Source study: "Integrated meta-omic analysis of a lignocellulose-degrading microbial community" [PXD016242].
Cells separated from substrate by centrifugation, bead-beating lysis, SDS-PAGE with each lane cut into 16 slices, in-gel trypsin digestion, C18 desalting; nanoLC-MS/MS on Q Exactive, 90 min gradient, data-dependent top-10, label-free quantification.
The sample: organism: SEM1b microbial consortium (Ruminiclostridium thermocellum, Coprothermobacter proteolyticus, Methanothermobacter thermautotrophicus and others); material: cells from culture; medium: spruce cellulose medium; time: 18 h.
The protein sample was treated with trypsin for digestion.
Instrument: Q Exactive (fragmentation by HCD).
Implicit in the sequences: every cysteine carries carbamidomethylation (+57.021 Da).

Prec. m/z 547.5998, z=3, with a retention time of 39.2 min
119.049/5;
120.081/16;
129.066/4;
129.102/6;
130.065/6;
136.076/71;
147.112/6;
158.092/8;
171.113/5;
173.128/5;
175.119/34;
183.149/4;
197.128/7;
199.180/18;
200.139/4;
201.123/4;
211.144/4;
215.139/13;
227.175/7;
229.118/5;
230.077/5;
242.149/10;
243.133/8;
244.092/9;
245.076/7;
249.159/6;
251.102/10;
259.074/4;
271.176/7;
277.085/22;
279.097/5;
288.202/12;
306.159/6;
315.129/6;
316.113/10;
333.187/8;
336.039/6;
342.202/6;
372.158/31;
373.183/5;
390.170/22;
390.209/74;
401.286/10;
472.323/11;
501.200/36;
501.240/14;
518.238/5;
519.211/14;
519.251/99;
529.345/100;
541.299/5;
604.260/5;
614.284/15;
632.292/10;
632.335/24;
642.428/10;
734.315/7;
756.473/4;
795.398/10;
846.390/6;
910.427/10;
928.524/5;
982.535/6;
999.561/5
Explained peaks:
| m/z | ion |
|---|---|
| 175.119 | y1 +R |
| 333.187 | y3 +GT |
| 390.209 | y4 +G |
| 519.251 | y5 +E |
| 632.335 | y6 +L |
| 795.398 | y7 +Y |
| 910.427 | y8 +D |
| 243.133 | b2 +EI |
| 390.170 | b3 +M[Oxidation] |
| 519.211 | b4 +E |
| 632.292 | b5 +L |
| 846.390 | b7 +VD |
| 158.092 | y1-17 |
| 373.183 | y4-17 |
| 501.240 | y5-18 |
| 372.158 | b3-18 |
| 501.200 | b4-18 |
| 614.284 | b5-18 |
| 215.139 | a2 |
| 244.092 | int. EGG |
| 251.102 | int. DY-28 |
| 259.074 | int. M[Oxidation]E-18 |
| 277.085 | int. M[Oxidation]E |
| 279.097 | int. DY |
| 136.076 | imm(Y) |
Proposed peptide: EIM[Oxidation]ELVDYLEGGTR (prob. 99%)
Mods: oxidation on M3 | Formula: C70H113N17O26S | Mass error: +0.8 ppm | Backbone bonds with an ion: 11 of 13 | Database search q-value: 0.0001 | Protein: Uncharacterized protein (Cthe_1101, A3DEF4) | Location: 145-158 | Protein's organism: Acetivibrio thermocellus | Stretches of unproven order: E1-I2, G12-T13
Likely also present: LLDQAVAGDNIGALLR/3 at m/z 546.98, with b2 227.175, y2 288.202, b3 342.202, y3 401.286, y4 472.323, y5 529.345, b5 541.299, y6 642.428, y7 756.473, y9 928.524, y10 999.561